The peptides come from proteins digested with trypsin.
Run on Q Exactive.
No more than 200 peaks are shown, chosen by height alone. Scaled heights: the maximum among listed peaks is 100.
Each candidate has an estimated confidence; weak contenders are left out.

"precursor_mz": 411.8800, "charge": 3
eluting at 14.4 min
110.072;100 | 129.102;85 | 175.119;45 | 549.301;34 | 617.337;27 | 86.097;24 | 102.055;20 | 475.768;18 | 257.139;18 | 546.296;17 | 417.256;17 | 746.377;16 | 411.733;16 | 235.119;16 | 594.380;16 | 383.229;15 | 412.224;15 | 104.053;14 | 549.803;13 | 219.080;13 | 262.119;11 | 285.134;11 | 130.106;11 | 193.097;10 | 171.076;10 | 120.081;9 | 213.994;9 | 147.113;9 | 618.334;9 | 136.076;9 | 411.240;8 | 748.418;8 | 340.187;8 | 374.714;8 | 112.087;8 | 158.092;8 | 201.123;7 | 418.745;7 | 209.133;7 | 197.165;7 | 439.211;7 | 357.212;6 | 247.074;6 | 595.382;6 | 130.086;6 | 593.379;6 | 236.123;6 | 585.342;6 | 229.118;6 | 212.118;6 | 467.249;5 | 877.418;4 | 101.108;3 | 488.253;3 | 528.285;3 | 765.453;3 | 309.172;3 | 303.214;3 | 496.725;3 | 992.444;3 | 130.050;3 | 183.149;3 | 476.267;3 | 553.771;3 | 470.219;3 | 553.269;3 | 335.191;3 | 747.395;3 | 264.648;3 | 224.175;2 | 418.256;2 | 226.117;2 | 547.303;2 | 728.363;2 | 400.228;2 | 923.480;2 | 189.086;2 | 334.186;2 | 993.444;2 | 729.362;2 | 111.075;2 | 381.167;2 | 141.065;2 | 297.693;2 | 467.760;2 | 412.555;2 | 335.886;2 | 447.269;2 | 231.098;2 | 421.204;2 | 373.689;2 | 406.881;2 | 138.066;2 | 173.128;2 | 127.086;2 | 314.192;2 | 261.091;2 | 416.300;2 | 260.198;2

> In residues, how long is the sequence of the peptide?
The peptide is 10 residues long.

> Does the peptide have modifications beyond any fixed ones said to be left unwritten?
No, none.

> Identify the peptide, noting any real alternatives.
{"KLDMEAENKR": "very strong"}

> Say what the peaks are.
175.119 [y1] | 303.214 [y2] | 417.256 [y3] | 209.133 [y3²⁺] | 546.296 [y4] | 617.337 [y5] | 309.172 [y5²⁺] | 746.377 [y6] | 373.689 [y6²⁺] | 877.418 [y7] | 439.211 [y7²⁺] | 992.444 [y8] | 496.725 [y8²⁺] | 553.269 [y9²⁺] | 357.212 [b3] | 488.253 [b4] | 158.092 [y1-NH3] | 400.228 [y3-NH3] | 528.285 [y4-H2O] | 264.648 [y4-H2O²⁺] | 728.363 [y6-H2O] | 224.175 [b2-H2O] | 340.187 [b3-NH3] | 101.108 [a1] | 86.097 [imm(L/I)] | 102.055 [imm(E)] | 104.053 [imm(M)] | 112.087 [imm(R-NH3)] | 418.256 [y3+i] | 547.303 [y4+i] | 553.771 [y9²⁺+i] | 729.362 [y6-H2O+i] | 993.444 [y8+i]

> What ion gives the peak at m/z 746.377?
The peak at m/z 746.377 belongs to y6, i.e. the last 6 residues (EAENKR), charge 1+.